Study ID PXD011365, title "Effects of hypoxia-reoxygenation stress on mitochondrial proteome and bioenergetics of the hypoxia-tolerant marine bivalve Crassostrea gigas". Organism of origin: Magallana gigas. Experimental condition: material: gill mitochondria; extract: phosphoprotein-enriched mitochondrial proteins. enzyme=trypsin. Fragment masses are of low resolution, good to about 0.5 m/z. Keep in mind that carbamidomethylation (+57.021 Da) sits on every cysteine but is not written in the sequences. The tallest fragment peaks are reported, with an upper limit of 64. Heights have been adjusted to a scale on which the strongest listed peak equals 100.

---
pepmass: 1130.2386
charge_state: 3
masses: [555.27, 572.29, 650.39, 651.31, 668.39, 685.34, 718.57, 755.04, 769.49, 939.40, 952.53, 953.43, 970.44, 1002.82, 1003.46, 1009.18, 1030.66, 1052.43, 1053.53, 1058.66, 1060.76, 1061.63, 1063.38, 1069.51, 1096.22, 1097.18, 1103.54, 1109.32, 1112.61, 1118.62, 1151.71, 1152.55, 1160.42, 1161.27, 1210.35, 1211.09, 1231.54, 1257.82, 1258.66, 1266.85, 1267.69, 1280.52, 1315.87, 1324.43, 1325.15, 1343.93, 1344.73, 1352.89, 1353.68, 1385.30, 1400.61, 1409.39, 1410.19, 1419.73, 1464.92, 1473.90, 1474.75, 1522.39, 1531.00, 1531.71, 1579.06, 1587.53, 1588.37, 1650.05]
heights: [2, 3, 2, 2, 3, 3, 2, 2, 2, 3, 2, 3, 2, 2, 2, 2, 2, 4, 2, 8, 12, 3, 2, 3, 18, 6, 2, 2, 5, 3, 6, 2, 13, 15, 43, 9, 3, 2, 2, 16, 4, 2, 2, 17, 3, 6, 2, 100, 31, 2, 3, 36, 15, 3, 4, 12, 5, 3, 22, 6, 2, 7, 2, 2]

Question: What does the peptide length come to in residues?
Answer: Residue count: 30.

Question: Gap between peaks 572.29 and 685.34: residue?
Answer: It works out to 113.05, which fits leucine or isoleucine (L/I) (residue mass 113.08).

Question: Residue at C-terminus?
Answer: Lysine, symbol K.

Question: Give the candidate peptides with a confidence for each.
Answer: TNLNEIGDIVEADQDDLDFLKNFLNNPALK (near certain, 99%)

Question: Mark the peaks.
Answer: 572.29 -> b5 | 668.39 -> b6-NH3 | 685.34 -> b6 | 769.49 -> y7 | 953.43 -> b9-NH3 | 970.44 -> b9 | 1058.66 -> y28+++ | 1060.76 -> y18++ | 1069.51 -> b10 | 1096.22 -> y19++ | 1160.42 -> y20++ | 1210.35 -> y21++ | 1266.85 -> y22++ | 1324.43 -> y23++ | 1352.89 -> y24++ | 1409.39 -> y25++ | 1473.90 -> y26++ | 1531.00 -> y27++ | 1587.53 -> y28++

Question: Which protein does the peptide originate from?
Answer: MAGUK p55 subfamily member 2 (CGI_10022462, K1R4J0), residues 281 to 310 (not unique: other genes encoding it, 1).

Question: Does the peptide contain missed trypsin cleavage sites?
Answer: Count: 1. Location: after K21.

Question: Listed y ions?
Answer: y7, y18, y19, y20, y21, y22, y23, y24, y25, y26, y27 and y28.

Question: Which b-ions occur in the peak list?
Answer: b5, b6, b9 and b10.